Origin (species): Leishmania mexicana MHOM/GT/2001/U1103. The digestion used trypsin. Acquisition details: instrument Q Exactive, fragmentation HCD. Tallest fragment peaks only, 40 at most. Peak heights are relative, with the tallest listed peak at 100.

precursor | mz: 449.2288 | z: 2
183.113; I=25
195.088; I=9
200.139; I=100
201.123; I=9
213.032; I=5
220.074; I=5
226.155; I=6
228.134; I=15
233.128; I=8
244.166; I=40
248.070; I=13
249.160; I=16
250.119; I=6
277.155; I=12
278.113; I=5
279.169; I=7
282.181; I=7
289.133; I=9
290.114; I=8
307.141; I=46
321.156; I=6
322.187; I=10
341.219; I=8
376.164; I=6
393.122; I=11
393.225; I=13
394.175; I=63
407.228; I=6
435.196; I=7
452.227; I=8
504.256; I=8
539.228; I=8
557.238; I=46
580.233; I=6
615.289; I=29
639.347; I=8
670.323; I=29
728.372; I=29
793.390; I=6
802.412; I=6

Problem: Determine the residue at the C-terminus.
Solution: Lysine [K].

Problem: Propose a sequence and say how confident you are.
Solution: NLLYSC[Carbamidomethyl]K - 99%

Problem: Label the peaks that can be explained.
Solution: 200.14 (a2) | 220.07 (int SC[Carbamidomethyl]-28) | 228.13 (b2) | 248.07 (int SC[Carbamidomethyl]) | 249.16 (int LY-28) | 277.16 (int LY) | 289.13 (y2-18) | 290.11 (y2-17) | 307.14 (y2) | 341.22 (b3) | 376.16 (y3-18) | 394.18 (y3) | 539.23 (y4-18) | 557.24 (y4) | 670.32 (y5)

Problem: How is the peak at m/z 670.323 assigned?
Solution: The peak at m/z 670.323 is assigned to y5, which represents the last 5 residues (LYSCK), charge 1+.

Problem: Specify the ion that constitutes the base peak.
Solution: The peak at m/z 200.139 is assigned to a2, which represents the first 2 residues (NL), charge 1+, minus CO.